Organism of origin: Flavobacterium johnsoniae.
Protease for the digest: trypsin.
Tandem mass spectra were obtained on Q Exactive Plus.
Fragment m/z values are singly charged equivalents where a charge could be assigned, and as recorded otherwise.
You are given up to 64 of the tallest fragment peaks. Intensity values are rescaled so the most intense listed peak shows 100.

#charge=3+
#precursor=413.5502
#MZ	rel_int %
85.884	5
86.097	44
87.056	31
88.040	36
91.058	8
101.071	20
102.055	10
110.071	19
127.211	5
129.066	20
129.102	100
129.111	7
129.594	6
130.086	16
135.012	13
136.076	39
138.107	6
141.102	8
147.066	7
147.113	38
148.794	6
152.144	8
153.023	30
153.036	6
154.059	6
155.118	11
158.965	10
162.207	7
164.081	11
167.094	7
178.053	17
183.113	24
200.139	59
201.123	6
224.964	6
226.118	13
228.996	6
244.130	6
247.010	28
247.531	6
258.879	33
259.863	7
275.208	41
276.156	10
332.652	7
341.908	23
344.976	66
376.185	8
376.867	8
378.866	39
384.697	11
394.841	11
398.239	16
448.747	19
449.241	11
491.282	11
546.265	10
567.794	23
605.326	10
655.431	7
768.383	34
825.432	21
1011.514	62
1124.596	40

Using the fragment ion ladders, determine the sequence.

Given a precursor m/z of 413.5502 and a charge of 3+, the neutral mass equals 1237.629 Da.

y series, reading in from the C-terminus, initial value water plus a proton (19.018):
y1 147.113: +128.095 = K
y2 275.208: +128.095 = K
y4 491.282: +216.074 = a gap that may be D + T, or E + S (this step gives no order)
y5 605.326: +114.044 = N
y6 768.383: +163.057 = Y
y8 1011.514: +243.131 = a gap that may be D + K, or R + S (this step gives no order)
y9 1124.596: +113.082 = L/I
MH+ minus the last y ion: 114.04 = N

Combined: NL[gap 243.131]YN[gap 216.074]KK. These steps give only the mass of each gap. L stands for leucine or isoleucine, which have the same mass.

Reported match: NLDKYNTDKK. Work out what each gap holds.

DK weighs 243.122, for the gap of 243.131.
TD weighs 216.075, for the gap of 216.074.
The whole peptide comes to 1237.630 Da, against 1237.629 measured.

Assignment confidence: 0.99
Matched peaks:
Imm-L/I 86.097
a1 87.056
Imm-D 88.040
y1-H2O 129.102
y2-NH3(2+) 129.594
y1-NH3 130.086
Imm-Y 136.076
y2(2+) 138.107
y1 147.113
a2 200.139
y2 275.208
y6-NH3(2+) 376.185
y6(2+) 384.697
y7(2+) 448.747
y4 491.282
y5 605.326
y6 768.383
y8 1011.514
y9 1124.596